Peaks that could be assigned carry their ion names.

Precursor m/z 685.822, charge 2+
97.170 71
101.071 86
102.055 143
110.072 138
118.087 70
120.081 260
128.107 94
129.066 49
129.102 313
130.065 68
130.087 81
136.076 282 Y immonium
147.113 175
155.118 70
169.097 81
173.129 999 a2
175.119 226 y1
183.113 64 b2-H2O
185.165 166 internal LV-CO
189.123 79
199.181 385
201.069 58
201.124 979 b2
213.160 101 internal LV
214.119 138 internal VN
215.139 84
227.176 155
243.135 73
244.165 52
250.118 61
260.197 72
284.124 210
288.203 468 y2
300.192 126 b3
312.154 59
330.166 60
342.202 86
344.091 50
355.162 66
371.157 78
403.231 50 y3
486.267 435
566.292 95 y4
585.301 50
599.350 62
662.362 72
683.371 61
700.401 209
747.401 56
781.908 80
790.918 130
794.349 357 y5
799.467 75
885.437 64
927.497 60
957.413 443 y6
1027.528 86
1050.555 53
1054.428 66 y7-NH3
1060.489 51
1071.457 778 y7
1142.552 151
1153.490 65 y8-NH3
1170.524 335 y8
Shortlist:
- SLVNYC[Nethylmaleimide]YDLR (99%)
Mods: N-ethylmaleimide on C6
Calculated monoisotopic mass: 1369.6336 Da
Backbone bonds with an ion: 8 of 9
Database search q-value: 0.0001
Protein: Replication factor C subunit 1 (Gnf1, P35600)
Protein positions: 597-606
Organism: Drosophila melanogaster
Precursor neutral mass: 1369.629 Da

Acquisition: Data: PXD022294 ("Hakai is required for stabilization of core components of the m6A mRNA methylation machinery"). The sample was sourced from Drosophila melanogaster. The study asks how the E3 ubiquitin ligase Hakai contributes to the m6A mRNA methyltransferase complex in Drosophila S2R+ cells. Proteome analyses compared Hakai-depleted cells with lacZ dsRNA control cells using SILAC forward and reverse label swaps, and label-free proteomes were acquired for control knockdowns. The sample: strain: S2R+; material: cells; genotype: control knockdown (lacZ dsRNA). Digestion enzyme: trypsin. Peptides were fragmented with HCD and the spectra were recorded on Q Exactive Plus.